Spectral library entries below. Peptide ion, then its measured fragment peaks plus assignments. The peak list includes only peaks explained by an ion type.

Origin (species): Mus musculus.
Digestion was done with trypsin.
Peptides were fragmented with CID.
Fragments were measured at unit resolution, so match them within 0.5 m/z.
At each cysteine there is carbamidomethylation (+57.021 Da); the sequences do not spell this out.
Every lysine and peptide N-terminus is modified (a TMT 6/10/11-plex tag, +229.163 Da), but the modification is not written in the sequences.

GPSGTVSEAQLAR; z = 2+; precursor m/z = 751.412
287.1 | 138 b(1); 558.4 | 696 y(5); 601.4 | 118 a(5); 629.4 | 221 b(5); 687.4 | 182 y(6); 728.4 | 336 b(6);
742.5 | 1000 precursor-H2O++; 774.5 | 186 y(7); 797.5 | 145 b(7)-H2O; 815.5 | 131 b(7); 873.5 | 147 y(8); 944.5 | 715 b(8);
1015.5 | 221 b(9); 1031.6 | 123 y(10); 1143.6 | 416 b(10); 1215.7 | 644 y(12); 1256.7 | 217 b(11); 1327.8 | 400 b(12)
Conf.: confident, 99%

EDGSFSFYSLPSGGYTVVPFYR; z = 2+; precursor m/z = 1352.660
474.3 | 229 b(2); 582.3 | 388 y(4); 618.4 | 124 b(4); 681.4 | 74 y(5); 765.4 | 122 b(5); 780.4 | 70 y(6);
834.5 | 175 b(6)-H2O; 852.3 | 151 b(6); 881.5 | 103 y(7); 971.4 | 100 a(7); 981.5 | 166 b(7)-H2O; 999.5 | 349 b(7);
1101.6 | 83 y(9); 1134.6 | 146 a(8); 1158.7 | 83 y(10); 1162.5 | 549 b(8); 1231.6 | 575 b(9)-H2O; 1245.6 | 106 y(11);
1249.6 | 520 b(9); 1324.7 | 145 y(12)-H2O; 1325.5 | 120 y(12)-H2O M+1; 1334.8 | 217 a(10); 1342.7 | 1000 y(12); 1362.7 | 238 b(10);
1455.8 | 186 y(13); 1542.8 | 502 y(14); 1603.8 | 85 b(13); 1705.8 | 311 y(15); 1823.9 | 115 b(15); 1852.9 | 195 y(16);
1940.0 | 208 y(17)
Conf.: confident, 99%

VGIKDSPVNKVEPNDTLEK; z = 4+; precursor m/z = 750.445
486.4 | 632 b(5)++; 618.5 | 176 y(3); 652.2 | 1000 b(12)+++; 722.6 | 260 b(14)+++; 760.8 | 138 b(15)+++; 816.2 | 151 y(10)++;
1005.8 | 152 y(14)-H2O++; 1014.7 | 696 y(14)++; 1045.6 | 378 y(7); 1046.6 | 139 y(7) M+1
Conf.: confident, 98%